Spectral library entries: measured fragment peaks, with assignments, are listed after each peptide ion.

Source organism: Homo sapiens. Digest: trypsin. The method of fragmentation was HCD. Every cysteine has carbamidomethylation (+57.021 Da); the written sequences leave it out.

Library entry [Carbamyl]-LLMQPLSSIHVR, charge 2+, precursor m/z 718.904
[
120.08; 36
129.10; 24 (a1)
130.09; 6
136.08; 16
141.10; 2
143.08; 2
147.11; 11
149.07; 2
157.10; 24 (b1)
169.13; 5
173.13; 9 (int. LS-CO)
175.12; 14 (y1)
183.11; 2 (int. LS-H2O)
183.15; 6 (int. PL-CO)
185.16; 5
187.14; 7
197.13; 2
199.18; 6
200.14; 13
201.12; 6 (int. LS)
211.14; 5 (int. PL)
213.16; 2
214.12; 4
215.14; 4
217.13; 8 (int. LM-CO)
226.12; 2 (int. QP)
227.17; 7
228.13; 8
242.15; 2
242.19; 2 (a2)
244.16; 5
245.13; 6 (int. LM)
260.10; 11 (int. MQ)
270.18; 48 (b2)
283.14; 2
373.19; 6 (int. LMQ)
401.22; 8 (b3)
411.25; 5 (y3)
454.77; 4 (y8^2)
509.79; 7 (y9-H2O^2)
510.29; 10 (y9-NH3^2)
551.29; 2
566.80; 2
567.29; 2
611.36; 4 (y5)
670.35; 2
686.37; 2
698.39; 10 (y6)
811.48; 3 (y7)
843.40; 2
848.48; 2
891.51; 2 (y8-NH3)
908.53; 100 (y8)
969.51; 4
970.53; 2
1019.56; 6 (y9-NH3)
1036.58; 19 (y9)
1038.58; 3
1039.52; 2
1061.58; 10
1090.52; 2
1167.63; 10 (y10)
1208.64; 2
1209.63; 2
]
Est. probability: 0.99

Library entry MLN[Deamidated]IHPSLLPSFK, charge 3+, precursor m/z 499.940
[
120.08; 43 (imm. F)
123.08; 7
129.10; 24 (y1-H2O)
130.09; 14 (y1-NH3)
133.09; 3
136.08; 20
143.12; 3
147.11; 22 (y1)
157.10; 7 (int. PS-CO)
166.06; 8
167.08; 3 (int. PS-H2O)
169.09; 3
172.11; 38
173.13; 4 (int. SL-CO)
175.12; 10
178.13; 3
185.09; 8 (int. PS)
197.07; 8
199.18; 3
200.16; 9
201.12; 10 (int. SL)
217.12; 3
217.14; 56 (a2)
219.17; 7
223.15; 6 (int. IH-CO)
233.16; 3
234.12; 6
235.12; 4 (int. HP)
237.10; 7
244.16; 8
245.13; 4 (b2)
251.15; 21 (int. IH)
276.17; 3 (y2-H2O)
279.14; 3
280.16; 8 (int. PSL-H2O)
294.18; 16 (y2)
298.18; 13 (int. PSL)
314.15; 7
322.19; 3
332.16; 3 (a3)
341.22; 3
348.16; 13
366.18; 29 (int. N[Deamidated]IH)
381.21; 9 (y3)
411.26; 3 (int. PSLL)
444.76; 10 (y8^2)
445.26; 8
451.26; 18
460.25; 11 (y4-H2O)
463.26; 11
478.26; 78 (y4)
481.28; 20
504.28; 12 (y9-H2O^2)
513.29; 17 (y9^2)
591.35; 9 (y5)
627.35; 9 (y11^2)
683.88; 12 (y12^2)
724.40; 3
758.43; 3
776.43; 11
791.46; 17 (y7)
870.51; 9 (y8-H2O)
888.52; 100 (y8)
1025.58; 3 (y9)
]
Est. probability: 0.99

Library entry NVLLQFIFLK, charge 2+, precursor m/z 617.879
[
120.08; 30 (imm. F)
123.08; 4
127.09; 9
129.10; 21 (y1-H2O)
130.09; 11 (y1-NH3)
133.09; 8
136.08; 42
141.10; 17
147.11; 25 (y1)
159.09; 3
169.10; 24
173.13; 10
175.12; 4
183.15; 9
185.16; 11 (int. VL-CO)
186.12; 100 (a2)
197.13; 4
199.18; 9 (int. LL-CO)
201.12; 8
211.14; 4
213.16; 9 (int. VL)
214.12; 46 (b2)
219.17; 4
227.17; 8 (int. LL)
228.13; 3
233.16; 9 (int. FI-CO)
242.15; 15 (int. LQ)
245.13; 3
249.16; 16
260.20; 13 (y2)
261.16; 10 (int. FI)
268.16; 4
276.14; 9 (int. QF)
277.15; 4
282.18; 3
293.17; 3
314.20; 3
327.20; 28 (b3)
333.19; 4
339.20; 9
355.23; 13 (int. LLQ)
372.19; 3
389.21; 17 (int. LQF)
407.27; 19 (y3)
408.23; 4 (int. FIF)
457.28; 4
478.27; 4
485.31; 10
502.30; 11 (int. LLQF)
520.35; 10 (y4)
536.29; 3 (int. QFIF)
566.36; 4
615.39; 4
632.37; 10
649.37; 9
666.36; 3
667.42; 11 (y5)
778.45; 9 (y6-NH3)
795.47; 14 (y6)
797.39; 10
843.57; 3
908.56; 26 (y7)
1021.64; 33 (y8)
1130.69; 3
]
Est. probability: 0.99